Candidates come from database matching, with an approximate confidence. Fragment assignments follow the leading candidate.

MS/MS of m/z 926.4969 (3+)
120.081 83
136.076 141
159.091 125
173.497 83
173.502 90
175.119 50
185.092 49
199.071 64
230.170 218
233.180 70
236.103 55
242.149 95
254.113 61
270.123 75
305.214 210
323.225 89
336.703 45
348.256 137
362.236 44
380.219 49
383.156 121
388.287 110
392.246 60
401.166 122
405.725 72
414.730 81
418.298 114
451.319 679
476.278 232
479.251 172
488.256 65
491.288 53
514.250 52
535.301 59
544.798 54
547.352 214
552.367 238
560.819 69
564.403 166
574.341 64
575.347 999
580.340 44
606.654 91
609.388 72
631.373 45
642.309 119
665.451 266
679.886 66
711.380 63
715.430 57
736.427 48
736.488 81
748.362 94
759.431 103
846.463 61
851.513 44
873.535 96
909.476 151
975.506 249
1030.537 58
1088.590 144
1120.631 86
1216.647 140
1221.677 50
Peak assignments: {"immonium Y": 136.076, "immonium W": 159.091, "internal-PS": 185.092, "internal-LQ": 242.149, "cleaved tag": 305.214, "b1": 362.236, "internal-PSSE": 401.166, "y1": 451.319, "b2": 476.278, "internal-PSSEL": 514.250, "a3": 547.352, "y2": 564.403, "b3": 575.347, "internal-PSSELQ": 642.309, "y3": 665.451, "y4": 736.488, "b5": 759.431, "b6": 846.463, "y5": 851.513, "b7": 975.506, "b8": 1088.590, "y7-CH4SO": 1120.631, "b9": 1216.647, "y8-CH4SO": 1221.677}
Candidates:
1. (tmtpro)-GNVPSSELQIYTWM(ox)DATLK(tmtpro) - almost certain, 98%
Formula: C112[13C]14H199N25[15N]4O38S
Calculated monoisotopic mass: 2776.4603 Da
Matched intensity: 57%
Cleavages seen: 13 of 18
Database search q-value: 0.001
From protein: Histone deacetylase complex subunit SAP18 (Sap18, G3V7F6)
Position in protein: 68-86
Neutral mass: 2776.469 Da
Order taken from the database: P4-S5, I10-M14

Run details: Organism(s): Rattus norvegicus. The peptides come from proteins digested with trypsin. Peptides were fragmented with HCD and the spectra were recorded on Orbitrap Fusion.